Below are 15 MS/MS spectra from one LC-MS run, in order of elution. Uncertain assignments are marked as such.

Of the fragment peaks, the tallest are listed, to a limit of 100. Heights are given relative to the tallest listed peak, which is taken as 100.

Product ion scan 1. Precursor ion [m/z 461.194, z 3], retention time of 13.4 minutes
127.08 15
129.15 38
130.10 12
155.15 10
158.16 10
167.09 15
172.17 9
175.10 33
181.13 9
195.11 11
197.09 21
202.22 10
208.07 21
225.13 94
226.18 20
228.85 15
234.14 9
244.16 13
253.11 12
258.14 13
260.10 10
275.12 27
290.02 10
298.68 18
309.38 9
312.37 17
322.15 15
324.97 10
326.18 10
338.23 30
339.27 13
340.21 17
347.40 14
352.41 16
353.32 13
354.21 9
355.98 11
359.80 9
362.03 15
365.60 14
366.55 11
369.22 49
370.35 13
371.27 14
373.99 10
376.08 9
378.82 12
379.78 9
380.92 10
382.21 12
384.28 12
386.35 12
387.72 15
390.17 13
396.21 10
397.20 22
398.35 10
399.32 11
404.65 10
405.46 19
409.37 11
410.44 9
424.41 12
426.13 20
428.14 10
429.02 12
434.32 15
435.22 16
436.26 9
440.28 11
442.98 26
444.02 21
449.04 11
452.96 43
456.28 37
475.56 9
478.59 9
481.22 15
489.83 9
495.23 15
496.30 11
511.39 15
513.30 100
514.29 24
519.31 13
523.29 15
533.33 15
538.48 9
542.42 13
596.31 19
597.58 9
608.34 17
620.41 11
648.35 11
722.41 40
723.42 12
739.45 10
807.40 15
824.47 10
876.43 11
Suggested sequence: SHDGPGGNM(+15.99)GSGHR, probability 99%
Elemental formula: C52H80N22O21S
Stretches of unproven order: S1-H2, P5-G7, G12-H13
Identified fragments: 158.16 y1-NH3, 175.10 y1, 225.13 b2, 322.15 b3-H2O, 340.21 b3, 369.22 y3, 370.35 y3 13C, 387.72 y7(2+), 397.20 b4, 435.22 b9(2+), 456.28 y4, 513.30 y5, 514.29 y5 13C, 608.34 b7, 722.41 b8, 723.42 b8 13C

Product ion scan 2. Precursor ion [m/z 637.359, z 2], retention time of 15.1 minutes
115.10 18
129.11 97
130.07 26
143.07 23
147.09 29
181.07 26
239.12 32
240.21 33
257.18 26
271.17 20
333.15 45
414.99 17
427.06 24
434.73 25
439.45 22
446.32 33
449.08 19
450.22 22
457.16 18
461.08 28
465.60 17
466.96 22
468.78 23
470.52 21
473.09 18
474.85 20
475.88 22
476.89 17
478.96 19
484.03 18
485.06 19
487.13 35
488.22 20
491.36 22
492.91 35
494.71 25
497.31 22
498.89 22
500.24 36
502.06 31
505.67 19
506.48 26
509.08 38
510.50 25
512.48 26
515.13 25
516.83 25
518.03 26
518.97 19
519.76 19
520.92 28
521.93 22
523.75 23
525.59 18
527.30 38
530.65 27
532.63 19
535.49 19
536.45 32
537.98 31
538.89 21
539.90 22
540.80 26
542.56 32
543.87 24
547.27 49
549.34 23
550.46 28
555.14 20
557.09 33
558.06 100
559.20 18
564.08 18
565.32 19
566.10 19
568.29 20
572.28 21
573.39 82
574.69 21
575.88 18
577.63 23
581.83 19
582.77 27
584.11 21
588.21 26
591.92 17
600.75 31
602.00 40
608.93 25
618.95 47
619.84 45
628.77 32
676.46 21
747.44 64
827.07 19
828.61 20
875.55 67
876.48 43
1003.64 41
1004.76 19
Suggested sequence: AAQKKAETIGEK, probability 99%
Elemental formula: C54H96N16O19
Stretches of unproven order: G10-E11
Identified fragments: 115.10 a2, 129.11 y1-H2O, 143.07 b2, 147.09 y1, 271.17 b3, 333.15 y3, 446.32 y4, 527.30 b5, 547.27 y5, 602.00 y11(2+), 628.77 prec-H2O(2+), 676.46 y6, 747.44 y7, 875.55 y8, 876.48 y8 13C, 1003.64 y9, 1004.76 y9 13C

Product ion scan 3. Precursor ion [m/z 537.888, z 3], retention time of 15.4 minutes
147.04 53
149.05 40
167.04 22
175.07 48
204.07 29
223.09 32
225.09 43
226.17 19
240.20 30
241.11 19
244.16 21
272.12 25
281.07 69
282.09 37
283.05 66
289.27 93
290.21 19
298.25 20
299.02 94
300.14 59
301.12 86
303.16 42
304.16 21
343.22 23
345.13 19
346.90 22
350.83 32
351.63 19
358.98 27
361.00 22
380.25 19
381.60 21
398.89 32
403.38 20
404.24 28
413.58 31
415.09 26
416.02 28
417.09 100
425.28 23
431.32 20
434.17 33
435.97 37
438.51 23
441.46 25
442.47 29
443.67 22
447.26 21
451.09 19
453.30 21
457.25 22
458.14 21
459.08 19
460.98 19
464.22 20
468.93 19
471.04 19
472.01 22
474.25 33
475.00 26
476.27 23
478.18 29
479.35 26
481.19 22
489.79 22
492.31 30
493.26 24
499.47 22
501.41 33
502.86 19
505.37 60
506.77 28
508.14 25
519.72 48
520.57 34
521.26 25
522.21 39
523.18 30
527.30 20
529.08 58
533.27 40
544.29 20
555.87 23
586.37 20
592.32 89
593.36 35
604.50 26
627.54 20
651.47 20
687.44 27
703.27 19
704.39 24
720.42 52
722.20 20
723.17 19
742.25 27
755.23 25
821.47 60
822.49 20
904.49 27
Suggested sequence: SSM(+15.99)NSHMTQSTDNR, probability 75% or SSMNSHM(+15.99)TQSTDNR, probability 25%
The doubt is over which residue is modified.
Identified fragments (first sequence): 147.04 a2, 175.07 y1 or b2, 289.27 y2, 404.24 y3, 505.37 y4, 592.32 y5, 593.36 y5 13C, 720.42 y6, 821.47 y7, 822.49 y7 13C

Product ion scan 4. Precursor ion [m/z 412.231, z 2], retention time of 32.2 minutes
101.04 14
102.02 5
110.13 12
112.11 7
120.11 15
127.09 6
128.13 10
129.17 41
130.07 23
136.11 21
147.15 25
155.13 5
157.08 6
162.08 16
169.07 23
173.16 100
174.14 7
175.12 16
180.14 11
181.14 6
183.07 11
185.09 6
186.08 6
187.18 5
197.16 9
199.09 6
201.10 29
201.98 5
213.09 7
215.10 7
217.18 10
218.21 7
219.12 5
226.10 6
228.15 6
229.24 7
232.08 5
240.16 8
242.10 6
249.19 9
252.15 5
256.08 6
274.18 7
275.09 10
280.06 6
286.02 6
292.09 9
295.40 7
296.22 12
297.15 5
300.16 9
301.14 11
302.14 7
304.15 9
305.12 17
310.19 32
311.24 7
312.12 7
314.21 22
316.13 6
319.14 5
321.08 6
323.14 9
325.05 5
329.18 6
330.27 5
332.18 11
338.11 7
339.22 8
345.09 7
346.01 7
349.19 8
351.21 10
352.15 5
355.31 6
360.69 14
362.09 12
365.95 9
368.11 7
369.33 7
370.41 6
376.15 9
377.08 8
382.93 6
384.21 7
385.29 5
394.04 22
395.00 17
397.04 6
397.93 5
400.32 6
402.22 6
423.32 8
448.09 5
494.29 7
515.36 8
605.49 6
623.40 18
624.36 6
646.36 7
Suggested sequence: SILAEYK, probability 30% or TVEALYK, probability 30%
Another sequence also explains some of the peaks.
Identified fragments (first sequence): 129.17 y1-H2O, 136.11 Y immonium, 147.15 y1, 173.16 a2, 183.07 b2-H2O, 201.10 b2, 296.22 b3-H2O, 310.19 y2, 314.21 b3, 623.40 y5, 624.36 y5 13C

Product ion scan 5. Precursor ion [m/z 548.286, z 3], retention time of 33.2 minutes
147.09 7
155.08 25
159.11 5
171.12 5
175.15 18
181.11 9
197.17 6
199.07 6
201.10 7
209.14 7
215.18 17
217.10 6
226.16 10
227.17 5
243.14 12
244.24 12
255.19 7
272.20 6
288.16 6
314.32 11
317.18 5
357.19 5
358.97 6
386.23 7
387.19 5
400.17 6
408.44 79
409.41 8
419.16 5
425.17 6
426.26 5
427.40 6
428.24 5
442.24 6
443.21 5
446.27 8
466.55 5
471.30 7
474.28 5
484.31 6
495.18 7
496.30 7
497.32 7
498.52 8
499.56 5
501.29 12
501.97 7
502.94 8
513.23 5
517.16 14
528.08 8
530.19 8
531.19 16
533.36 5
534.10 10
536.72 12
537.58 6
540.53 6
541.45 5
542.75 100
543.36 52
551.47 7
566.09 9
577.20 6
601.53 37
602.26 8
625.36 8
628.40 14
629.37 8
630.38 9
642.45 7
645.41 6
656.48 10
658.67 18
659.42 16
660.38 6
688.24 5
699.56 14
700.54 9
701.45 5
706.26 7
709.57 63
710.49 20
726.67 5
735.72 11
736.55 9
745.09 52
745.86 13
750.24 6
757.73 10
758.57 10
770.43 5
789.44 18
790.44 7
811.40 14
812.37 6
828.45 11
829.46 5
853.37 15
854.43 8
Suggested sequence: unidentified

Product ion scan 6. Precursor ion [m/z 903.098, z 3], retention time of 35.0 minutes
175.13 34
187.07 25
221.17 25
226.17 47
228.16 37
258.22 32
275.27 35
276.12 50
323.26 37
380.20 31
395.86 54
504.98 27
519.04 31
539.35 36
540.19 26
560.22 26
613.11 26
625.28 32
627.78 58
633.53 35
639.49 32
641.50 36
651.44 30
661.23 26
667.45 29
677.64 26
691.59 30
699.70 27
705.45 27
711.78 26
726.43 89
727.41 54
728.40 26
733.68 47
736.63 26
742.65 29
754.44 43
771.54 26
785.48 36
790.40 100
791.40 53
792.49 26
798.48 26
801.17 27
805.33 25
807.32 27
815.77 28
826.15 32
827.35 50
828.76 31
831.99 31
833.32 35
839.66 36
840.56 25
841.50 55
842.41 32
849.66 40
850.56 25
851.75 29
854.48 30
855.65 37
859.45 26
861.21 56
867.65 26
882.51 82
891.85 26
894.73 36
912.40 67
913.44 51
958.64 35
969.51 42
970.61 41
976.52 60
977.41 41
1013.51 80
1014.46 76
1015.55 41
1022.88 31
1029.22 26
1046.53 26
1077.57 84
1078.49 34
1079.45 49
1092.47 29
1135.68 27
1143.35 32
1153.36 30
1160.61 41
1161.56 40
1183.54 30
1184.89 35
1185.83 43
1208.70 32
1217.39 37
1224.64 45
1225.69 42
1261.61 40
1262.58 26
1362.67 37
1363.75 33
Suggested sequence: TSGPPKGPSKASSVTTFTGEPNM(+15.99)C(+57.02)PR, probability 90%
Elemental formula: C113H183N33O40S2
Stretches of unproven order: T1-P4, P5-G7, P8-A11, S12-V14, G19-E20, P21-P25
Identified fragments: 175.13 y1, 504.98 b11(2+), 613.11 y10(2+), 625.28 b7, 641.50 b14(2+), 705.45 b8-NH3, 742.65 b16(2+), 790.40 y6, 791.40 y6 13C, 976.52 y8, 977.41 y8 13C, 1077.57 y9, 1078.49 y9 13C, 1183.54 y22(2+), 1224.64 y10, 1225.69 y10 13C

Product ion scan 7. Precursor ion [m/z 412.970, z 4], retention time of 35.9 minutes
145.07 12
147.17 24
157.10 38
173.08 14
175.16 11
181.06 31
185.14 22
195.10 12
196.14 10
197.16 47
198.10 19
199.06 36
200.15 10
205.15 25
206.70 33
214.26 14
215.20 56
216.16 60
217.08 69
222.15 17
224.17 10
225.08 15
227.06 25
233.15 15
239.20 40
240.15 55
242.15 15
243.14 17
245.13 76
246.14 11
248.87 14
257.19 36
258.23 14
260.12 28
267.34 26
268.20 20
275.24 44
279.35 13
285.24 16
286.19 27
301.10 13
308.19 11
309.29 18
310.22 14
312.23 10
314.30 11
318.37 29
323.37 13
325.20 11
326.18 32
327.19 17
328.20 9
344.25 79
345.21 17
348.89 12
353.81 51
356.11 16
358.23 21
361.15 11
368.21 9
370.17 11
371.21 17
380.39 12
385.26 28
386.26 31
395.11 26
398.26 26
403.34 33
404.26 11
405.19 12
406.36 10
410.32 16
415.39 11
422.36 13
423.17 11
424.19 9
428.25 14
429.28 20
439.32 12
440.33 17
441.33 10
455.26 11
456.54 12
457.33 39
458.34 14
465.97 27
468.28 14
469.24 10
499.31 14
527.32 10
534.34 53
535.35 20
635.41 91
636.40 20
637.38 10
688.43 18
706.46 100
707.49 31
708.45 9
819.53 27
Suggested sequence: SKQLEDELATMQKK, probability 99%
Elemental formula: C69H121N19O25S
Stretches of unproven order: S1-K2, E5-E7
Identified fragments: 147.17 y1, 216.16 b2, 275.24 y2, 344.25 b3, 353.81 y6(2+), 385.26 y3-H2O, 403.34 y3, 404.26 y3 13C, 410.32 y7(2+), 439.32 b4-H2O, 440.33 b4-NH3, 457.33 b4, 458.34 b4 13C, 534.34 y4, 535.35 y4 13C, 635.41 y5, 636.40 y5 13C, 706.46 y6, 707.49 y6 13C, 819.53 y7

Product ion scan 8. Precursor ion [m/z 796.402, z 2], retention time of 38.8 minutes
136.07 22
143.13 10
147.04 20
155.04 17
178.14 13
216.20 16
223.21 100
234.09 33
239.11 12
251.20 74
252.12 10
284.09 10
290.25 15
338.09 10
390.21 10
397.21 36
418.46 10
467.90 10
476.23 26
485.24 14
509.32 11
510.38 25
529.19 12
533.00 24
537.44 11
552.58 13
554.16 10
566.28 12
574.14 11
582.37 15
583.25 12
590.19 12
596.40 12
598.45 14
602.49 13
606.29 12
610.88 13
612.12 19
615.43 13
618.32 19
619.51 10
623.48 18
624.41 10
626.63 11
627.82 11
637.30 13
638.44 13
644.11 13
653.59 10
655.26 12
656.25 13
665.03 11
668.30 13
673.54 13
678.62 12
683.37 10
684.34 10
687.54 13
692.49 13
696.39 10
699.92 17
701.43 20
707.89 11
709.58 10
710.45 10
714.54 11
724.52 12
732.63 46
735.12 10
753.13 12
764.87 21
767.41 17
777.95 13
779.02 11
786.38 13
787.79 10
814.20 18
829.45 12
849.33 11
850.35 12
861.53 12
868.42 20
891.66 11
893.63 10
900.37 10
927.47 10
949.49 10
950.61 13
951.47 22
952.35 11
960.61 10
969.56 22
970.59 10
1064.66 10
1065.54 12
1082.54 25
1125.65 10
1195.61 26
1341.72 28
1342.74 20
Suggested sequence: HLSEDSQATLLYSK, probability 99%
Elemental formula: C69H110N18O25
Stretches of unproven order: H1-L2, S6-A8
Identified fragments: 136.07 Y immonium, 147.04 y1, 216.20 y2-H2O, 223.21 a2, 234.09 y2, 251.20 b2, 338.09 b3, 397.21 y3, 510.38 y4, 582.37 b5, 623.48 y5, 627.82 y11(2+), 724.52 y6, 868.42 b8, 951.47 b9-H2O, 952.35 b9-H2O 13C, 969.56 b9, 970.59 b9 13C, 1065.54 b10-NH3, 1082.54 b10, 1125.65 y10, 1195.61 b11, 1341.72 y12, 1342.74 y12 13C

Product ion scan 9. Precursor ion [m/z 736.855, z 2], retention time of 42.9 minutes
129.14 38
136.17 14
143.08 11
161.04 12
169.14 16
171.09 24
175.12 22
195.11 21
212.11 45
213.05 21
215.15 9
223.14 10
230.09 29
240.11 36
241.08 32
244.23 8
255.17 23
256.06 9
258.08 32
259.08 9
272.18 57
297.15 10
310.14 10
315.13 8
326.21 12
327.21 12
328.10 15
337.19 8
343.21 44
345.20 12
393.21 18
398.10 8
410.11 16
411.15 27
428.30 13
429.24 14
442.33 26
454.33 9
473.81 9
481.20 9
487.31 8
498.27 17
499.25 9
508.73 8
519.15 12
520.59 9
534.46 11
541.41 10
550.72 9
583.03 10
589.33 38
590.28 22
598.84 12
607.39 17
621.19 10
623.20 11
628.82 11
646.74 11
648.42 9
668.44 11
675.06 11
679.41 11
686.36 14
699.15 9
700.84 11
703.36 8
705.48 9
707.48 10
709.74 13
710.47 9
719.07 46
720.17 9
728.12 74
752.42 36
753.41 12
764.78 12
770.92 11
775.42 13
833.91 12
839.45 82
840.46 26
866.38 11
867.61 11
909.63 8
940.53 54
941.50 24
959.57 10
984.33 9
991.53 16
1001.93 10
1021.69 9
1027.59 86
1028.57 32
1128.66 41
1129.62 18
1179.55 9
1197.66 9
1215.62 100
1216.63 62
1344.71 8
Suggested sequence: no reliable match

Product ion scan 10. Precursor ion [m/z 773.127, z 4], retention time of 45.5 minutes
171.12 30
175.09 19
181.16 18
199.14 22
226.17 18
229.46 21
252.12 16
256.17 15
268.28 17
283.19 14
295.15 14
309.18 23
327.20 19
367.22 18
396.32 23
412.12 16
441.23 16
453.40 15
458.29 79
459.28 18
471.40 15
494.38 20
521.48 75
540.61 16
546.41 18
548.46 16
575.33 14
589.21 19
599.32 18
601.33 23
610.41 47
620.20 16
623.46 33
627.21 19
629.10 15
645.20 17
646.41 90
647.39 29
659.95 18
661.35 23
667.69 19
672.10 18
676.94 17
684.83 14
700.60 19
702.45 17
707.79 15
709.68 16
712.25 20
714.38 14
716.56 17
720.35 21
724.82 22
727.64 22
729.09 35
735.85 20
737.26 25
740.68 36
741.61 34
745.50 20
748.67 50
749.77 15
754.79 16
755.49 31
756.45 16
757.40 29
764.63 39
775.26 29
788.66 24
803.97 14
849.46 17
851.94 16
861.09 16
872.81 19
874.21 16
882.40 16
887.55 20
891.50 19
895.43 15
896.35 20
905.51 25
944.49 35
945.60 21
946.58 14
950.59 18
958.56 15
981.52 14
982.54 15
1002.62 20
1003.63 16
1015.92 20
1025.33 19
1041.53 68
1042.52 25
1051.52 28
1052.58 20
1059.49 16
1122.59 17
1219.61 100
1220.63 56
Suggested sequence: GGAGPPGPEGGKGPAGPPGPPGASGSPGLQGMPGER, probability 90%
Elemental formula: C131H205N41O44S
Stretches of unproven order: G1-G7, P8-E9, G10-G19, P20-G22, A23-G25, L29-Q30, P33-E35
Identified fragments: 175.09 y1, 458.29 y4, 459.28 y4 13C, 494.38 b7, 521.48 y10(2+), 589.21 y5, 646.41 y6, 647.39 y6 13C, 720.35 b9, 748.67 b19(2+), 757.40 y7-NH3, 874.21 b22(2+), 887.55 y8, 944.49 y9, 945.60 y9 13C, 981.52 b25(2+), 1025.33 b26(2+), 1041.53 y10, 1042.52 y10 13C

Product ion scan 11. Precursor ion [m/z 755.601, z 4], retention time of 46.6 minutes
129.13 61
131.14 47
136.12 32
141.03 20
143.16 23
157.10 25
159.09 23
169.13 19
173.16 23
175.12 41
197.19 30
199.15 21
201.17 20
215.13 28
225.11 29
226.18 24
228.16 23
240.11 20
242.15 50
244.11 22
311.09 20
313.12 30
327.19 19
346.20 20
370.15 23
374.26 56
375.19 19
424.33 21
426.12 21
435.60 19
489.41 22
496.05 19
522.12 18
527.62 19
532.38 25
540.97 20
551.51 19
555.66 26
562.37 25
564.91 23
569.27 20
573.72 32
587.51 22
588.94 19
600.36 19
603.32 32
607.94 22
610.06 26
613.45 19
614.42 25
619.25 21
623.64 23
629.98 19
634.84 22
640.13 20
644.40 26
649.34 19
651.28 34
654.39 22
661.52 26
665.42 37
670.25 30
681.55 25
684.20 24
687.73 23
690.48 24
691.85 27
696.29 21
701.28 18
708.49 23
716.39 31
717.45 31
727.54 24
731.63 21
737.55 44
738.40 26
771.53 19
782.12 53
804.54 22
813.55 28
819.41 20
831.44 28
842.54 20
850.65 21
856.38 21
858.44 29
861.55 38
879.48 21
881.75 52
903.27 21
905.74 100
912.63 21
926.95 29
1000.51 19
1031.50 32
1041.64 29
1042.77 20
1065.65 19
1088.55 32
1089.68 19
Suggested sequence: no peptide assigned

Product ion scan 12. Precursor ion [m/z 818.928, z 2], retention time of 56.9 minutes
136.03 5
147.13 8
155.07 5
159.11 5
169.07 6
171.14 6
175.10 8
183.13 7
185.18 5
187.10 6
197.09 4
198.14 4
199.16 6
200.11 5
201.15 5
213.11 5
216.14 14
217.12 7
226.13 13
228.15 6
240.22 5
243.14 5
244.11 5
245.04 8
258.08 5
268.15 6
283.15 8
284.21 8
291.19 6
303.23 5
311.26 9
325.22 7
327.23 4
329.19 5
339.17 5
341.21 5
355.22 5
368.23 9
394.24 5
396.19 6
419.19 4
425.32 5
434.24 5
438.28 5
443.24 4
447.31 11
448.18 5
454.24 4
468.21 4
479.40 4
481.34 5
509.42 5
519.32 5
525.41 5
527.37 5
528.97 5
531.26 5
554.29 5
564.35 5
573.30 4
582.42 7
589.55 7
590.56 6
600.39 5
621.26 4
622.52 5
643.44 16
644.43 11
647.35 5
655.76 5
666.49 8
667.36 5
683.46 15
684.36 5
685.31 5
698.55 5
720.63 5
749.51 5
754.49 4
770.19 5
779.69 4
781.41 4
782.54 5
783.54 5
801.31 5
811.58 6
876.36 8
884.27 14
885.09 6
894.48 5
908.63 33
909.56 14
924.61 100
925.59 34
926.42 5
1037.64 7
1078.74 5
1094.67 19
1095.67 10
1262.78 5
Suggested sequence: GEMGPAGIP(+15.99)GAPGLIGAR, probability 98%
Elemental formula: C70H117N21O22S
Stretches of unproven order: G1-E2, M3-G4, P5-A6, P12-I15, G16-A17
Identified fragments: 159.11 a2, 169.07 b2-H2O, 175.10 y1, 187.10 b2, 228.15 y2-H2O, 303.23 y3, 454.24 b5-H2O, 600.39 b7, 666.49 y7-NH3, 683.46 y7, 684.36 y7 13C, 754.49 y8, 811.58 y9, 924.61 y10, 925.59 y10 13C, 1037.64 y11, 1094.67 y12, 1095.67 y12 13C, 1262.78 y14

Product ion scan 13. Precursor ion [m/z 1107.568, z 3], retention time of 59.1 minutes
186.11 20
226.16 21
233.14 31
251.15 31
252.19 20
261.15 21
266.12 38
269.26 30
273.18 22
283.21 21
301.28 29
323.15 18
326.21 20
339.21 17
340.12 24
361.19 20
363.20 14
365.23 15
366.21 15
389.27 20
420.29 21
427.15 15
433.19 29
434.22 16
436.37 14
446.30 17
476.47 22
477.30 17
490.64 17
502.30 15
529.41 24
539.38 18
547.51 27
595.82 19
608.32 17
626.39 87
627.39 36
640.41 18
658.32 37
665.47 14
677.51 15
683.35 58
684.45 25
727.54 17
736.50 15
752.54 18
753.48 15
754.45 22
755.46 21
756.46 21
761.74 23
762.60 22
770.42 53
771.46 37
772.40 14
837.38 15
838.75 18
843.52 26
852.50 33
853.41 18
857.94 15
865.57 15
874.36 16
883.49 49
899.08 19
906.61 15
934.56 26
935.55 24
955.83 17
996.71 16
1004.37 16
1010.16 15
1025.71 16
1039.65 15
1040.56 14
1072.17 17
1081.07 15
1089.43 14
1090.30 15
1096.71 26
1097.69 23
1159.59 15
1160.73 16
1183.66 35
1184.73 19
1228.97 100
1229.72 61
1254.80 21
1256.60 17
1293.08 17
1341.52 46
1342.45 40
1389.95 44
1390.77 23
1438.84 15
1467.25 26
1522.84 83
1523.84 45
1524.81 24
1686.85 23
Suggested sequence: LFQGPPPGAPPTHPQLYPGNASGGVLSGPPMGPK, probability 99%
Elemental formula: C152H230N40O42S
Stretches of unproven order: L1-F2, P7-A9, P10-T12, H13-N20, G24-V25, P30-M31, G32-K34
Identified fragments: 226.16 y2-H2O, 233.14 a2, 261.15 b2, 283.21 y3-H2O, 301.28 y3, 361.19 a3, 389.27 b3, 446.30 b4, 529.41 y5, 608.32 y6-H2O, 626.39 y6, 627.39 y6 13C, 640.41 b6, 683.35 y7, 684.45 y7 13C, 770.42 y8, 843.52 y18(2+) or y26(3+), 865.57 b9 or y9-H2O, 883.49 y9, 934.56 a10, 1039.65 y11, 1081.07 y22(2+), 1096.71 y12, 1160.73 b12, 1183.66 y13, 1184.73 y13 13C, 1228.97 y25(2+), 1254.80 y14, 1341.52 y28(2+), 1389.95 y29(2+), 1522.84 y17 or b15

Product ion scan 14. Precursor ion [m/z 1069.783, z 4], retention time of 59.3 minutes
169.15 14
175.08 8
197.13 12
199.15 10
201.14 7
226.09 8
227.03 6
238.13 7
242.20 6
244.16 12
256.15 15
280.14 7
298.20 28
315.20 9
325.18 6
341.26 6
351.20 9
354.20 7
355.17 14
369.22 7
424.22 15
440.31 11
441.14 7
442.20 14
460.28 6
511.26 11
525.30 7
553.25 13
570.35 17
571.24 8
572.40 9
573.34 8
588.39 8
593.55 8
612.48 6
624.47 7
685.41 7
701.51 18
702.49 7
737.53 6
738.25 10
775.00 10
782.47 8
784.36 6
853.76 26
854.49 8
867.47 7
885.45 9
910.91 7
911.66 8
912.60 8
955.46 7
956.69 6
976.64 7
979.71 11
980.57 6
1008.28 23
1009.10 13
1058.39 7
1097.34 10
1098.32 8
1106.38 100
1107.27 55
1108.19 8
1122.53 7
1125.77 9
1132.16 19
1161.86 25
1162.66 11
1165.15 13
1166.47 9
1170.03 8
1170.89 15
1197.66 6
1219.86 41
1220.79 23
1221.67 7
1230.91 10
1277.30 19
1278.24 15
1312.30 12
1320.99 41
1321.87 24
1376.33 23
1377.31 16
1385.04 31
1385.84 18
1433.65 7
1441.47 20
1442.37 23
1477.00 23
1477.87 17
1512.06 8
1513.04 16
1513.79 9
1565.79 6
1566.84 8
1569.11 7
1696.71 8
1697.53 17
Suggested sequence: QDAGSEPVTPASLAALQSDVQPVGHDYVEEVRNDEGKVIR, probability 99%
Elemental formula: C182H291N53O66
Stretches of unproven order: Q1-D2, G4-E6, P10-S12, S18-D19, P22-V23, D26-E30, V31-D34, G36-I39
Identified fragments: 175.08 y1, 226.09 b2-H2O, 244.16 b2, 298.20 b3-NH3, 315.20 b3, 351.20 y6(2+), 354.20 b4-H2O, 355.17 b4-NH3, 369.22 y3-H2O, 442.20 b5-NH3, 572.40 y5, 588.39 b6, 593.55 y10(2+), 685.41 b7, 701.51 y6, 702.49 y6 13C, 784.36 b8, 867.47 b9-H2O, 885.45 b9, 910.91 y15(2+), 979.71 y16(2+), 1008.28 y17(2+), 1106.38 y19(2+), 1165.15 y32(3+), 1170.03 y20(2+), 1219.86 y21(2+), 1277.30 y22(2+) or b26-H2O(2+), 1320.99 y23(2+), 1385.04 y24(2+), 1441.47 y25(2+), 1477.00 y26(2+), 1512.06 y27(2+), 1569.11 y28(2+), 1696.71 y31(2+)

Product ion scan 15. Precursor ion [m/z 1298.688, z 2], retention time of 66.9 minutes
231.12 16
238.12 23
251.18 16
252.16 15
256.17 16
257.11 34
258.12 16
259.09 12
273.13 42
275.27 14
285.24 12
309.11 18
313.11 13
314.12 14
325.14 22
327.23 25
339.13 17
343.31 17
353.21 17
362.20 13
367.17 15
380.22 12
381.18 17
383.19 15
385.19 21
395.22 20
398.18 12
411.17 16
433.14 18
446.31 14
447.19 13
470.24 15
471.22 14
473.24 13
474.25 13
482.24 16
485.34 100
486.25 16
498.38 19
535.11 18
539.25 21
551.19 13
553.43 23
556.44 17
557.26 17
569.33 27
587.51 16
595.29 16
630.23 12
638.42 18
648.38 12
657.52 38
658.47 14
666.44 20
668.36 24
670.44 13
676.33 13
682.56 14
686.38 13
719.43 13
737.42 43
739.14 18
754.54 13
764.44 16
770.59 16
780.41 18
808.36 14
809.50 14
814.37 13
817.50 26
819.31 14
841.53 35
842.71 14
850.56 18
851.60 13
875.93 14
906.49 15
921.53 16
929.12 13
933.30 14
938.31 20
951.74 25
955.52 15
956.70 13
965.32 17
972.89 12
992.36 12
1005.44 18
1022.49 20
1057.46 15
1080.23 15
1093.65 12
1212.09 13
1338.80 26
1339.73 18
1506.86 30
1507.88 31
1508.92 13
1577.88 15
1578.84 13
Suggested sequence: GPTAFTEMLAAPAPESALAITAPIQK, probability 90%
Elemental formula: C117H190N28O36S
Stretches of unproven order: G1-T3, T6-A10, P12-A13, P14-L18, P23-I24, Q25-K26
Identified fragments: 238.12 b3-H2O, 256.17 b3, 257.11 y2-H2O, 275.27 y2, 309.11 b4-H2O, 327.23 b4, 446.31 a5, 474.25 b5, 485.34 y4, 486.25 y4 13C, 556.44 y5, 657.52 y6, 658.47 y6 13C, 676.33 a7, 686.38 b7-H2O, 770.59 y7, 841.53 y8, 842.71 y8 13C, 1338.80 y13, 1339.73 y13 13C, 1506.86 y15, 1507.88 y15 13C, 1577.88 y16, 1578.84 y16 13C

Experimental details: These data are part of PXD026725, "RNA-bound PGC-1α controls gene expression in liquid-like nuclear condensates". Species: Mus musculus. The study asks how the C-terminal domain of the transcriptional coactivator PGC-1α binds RNA and assembles protein complexes in muscle cells. Recombinant His-tagged PGC-1α CTD was used to pull down interacting proteins from C2C12 myotube nuclear extracts, with or without RNase treatment, against no-bait controls; TMT proteomics was also performed. Enzyme used for proteolysis: trypsin. MS2 resolution: low (0.5 m/z tolerance).